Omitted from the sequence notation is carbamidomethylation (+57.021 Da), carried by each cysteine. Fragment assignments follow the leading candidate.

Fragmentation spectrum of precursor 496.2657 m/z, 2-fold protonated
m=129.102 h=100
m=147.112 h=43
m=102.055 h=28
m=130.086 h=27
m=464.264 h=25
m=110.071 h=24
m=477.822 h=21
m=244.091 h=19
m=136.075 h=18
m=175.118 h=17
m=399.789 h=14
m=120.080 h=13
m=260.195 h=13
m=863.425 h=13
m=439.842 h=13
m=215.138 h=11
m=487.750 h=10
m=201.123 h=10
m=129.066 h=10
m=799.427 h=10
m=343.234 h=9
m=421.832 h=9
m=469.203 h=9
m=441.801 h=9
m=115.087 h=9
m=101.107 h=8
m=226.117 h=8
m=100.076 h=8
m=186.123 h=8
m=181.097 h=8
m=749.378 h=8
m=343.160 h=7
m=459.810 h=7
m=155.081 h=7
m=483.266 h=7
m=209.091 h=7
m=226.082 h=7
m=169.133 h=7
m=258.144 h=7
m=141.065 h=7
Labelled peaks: y1-H2O 129.102 | y1 147.112 | immonium E 102.055 | y1-NH3 130.086 | precursor-CH4SO²⁺ 464.264 | y2 260.195 | y7 863.425 | precursor-NH3²⁺ 487.750 | y7-CH4SO 799.427 | y3-CH4SO 343.234 | b4-NH3 469.203 | a1 101.107 | b2-NH3 226.117 | y6 749.378 | internal-ENV 343.160
Assignment: KNENVM(ox)LK
Confidence in the match: 0.98
Modified residues: oxidation on M6 | Calculated mass: 990.5168 Da | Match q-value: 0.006 | Taxon: Brugia malayi

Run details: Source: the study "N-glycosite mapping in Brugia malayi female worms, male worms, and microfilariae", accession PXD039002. The analysed material came from Brugia malayi. Sample details: material: whole worms; time: adult male; treatment: PNGase F deglycosylation in 18O water; extract: total tryptic peptides (no enrichment). Cleaved with trypsin. The spectra were recorded on Q Exactive.